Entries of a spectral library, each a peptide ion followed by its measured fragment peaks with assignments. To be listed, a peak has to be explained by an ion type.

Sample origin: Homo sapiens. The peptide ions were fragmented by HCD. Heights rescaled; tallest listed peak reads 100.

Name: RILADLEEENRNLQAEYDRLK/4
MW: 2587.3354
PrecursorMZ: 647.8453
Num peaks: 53
129.103 13 y1-H2O
136.077 16 imm. Y
147.114 12 y1
185.130 7 int(LA)
201.088 7 int(AE)
208.654 16 y3++
215.140 44 int(LE-CO)
243.135 19 int(LE)
347.701 15 y5++
383.278 7 b3
406.238 16 b7++
412.224 15 y6++
416.300 9 y3
447.739 19 y7++
454.316 9 b4
485.255 8 b12+++
507.269 7 y12+++
522.949 15 b13+++
531.325 12 y4
569.344 79 b5
589.313 10 b15+++
593.301 21 y14+++
643.349 30 precursor-H2O++++
643.591 70 precursor-NH3++++
643.840 100 precursor-NH3++++ M+1
670.361 10 b11++
674.011 25 y16+++
682.428 41 b6
694.393 48 y5
703.388 8 y11++
727.379 60 b12++
760.410 16 y12++
783.920 68 b13++
805.419 9 y6-H2O
806.401 24 y6-NH3
811.472 33 b7
814.753 20 b20+++
816.412 15 y13-NH3++
823.438 34 y6
824.928 19 y13++
825.428 25 y13++ M+1
847.950 42 b14++
880.438 7 y14-H2O++
880.942 19 y14-NH3++
883.468 25 b15++
889.451 37 y14++
894.475 58 y7
940.521 7 b8
945.469 7 y15-NH3++
947.995 18 b16++
953.978 15 y15++
1022.529 7 y8
1087.036 13 b18++
Probability correct: 0.99

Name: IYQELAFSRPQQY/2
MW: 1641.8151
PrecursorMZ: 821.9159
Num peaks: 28
101.071 24 imm. Q
120.081 6 imm. F
136.076 46 imm. Y
226.118 5 int(PQ)
240.098 4 int(QE-H2O)
243.135 7 int(EL)
249.160 40 a2
258.108 30 int(QE)
277.156 19 b2
292.129 27 y2-H2O
310.143 6 y2
314.174 4 int(ELA)
371.196 12 int(QEL)
405.214 26 b3
421.171 17 y3-NH3
442.231 5 int(QELA)
517.234 6 b4-NH3
518.230 4 y4-NH3
534.256 33 b4
535.252 15 y4
674.834 20 y11-H2O++
691.356 17 y5
778.384 39 y6
925.451 81 y7
996.488 100 y8
1109.573 62 y9
1238.615 67 y10
1366.678 43 y11
Probability correct: 0.99

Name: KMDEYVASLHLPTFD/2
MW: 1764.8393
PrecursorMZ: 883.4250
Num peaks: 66
110.071 19 imm. H
120.081 10 imm. F
171.113 11 int(VA)
181.097 9 int(PT-H2O)
199.108 25 int(PT)
221.128 5 int(TF-CO)
223.155 3 int(LH-CO)
245.076 2 int(DE)
249.123 9 int(TF)
251.150 6 int(LH)
260.142 5 b2
281.113 28 y2
312.191 2 int(LPT)
328.165 15 int(PTF-H2O)
338.182 5 int(SLH)
346.176 8 int(PTF)
357.158 3 b3-H2O
364.147 2 y3-H2O
375.170 8 b3
376.116 3 int(MDE)
382.160 8 y3
408.139 4 int(DEY)
409.219 5 int(ASLH)
451.266 6 int(SLHL)
461.201 6 y4-H2O
479.213 100 y4
486.201 4 b4-H2O
504.212 4 b4
507.205 2 int(DEYV)
539.181 2 int(MDEY)
579.272 2 b10-NH3++
587.781 25 b10++
592.297 18 y5
639.280 4 a5
644.323 12 b11++
667.274 6 b5
692.851 2 b12++
729.355 9 y6
734.368 6 b13-H2O++
738.347 4 a6
743.373 5 b13++
766.341 9 b6
807.905 3 b14-H2O++
816.911 3 b14++
837.379 7 b7
842.442 3 y7
874.421 3 precursor-H2O++
874.920 4 precursor-NH3++
906.397 2 b8-H2O
924.409 5 b8
929.470 6 y8
1000.509 11 y9
1009.504 3 a9
1019.483 7 b9-H2O
1037.496 20 b9
1099.577 7 y10
1146.560 6 a10
1156.551 3 b10-H2O
1157.548 3 b10-H2O M+1
1174.556 26 b10
1259.645 12 a11
1262.640 4 y11
1269.629 6 b11-H2O
1287.640 64 b11
1391.685 3 y12
1506.710 6 y13
Probability correct: 0.99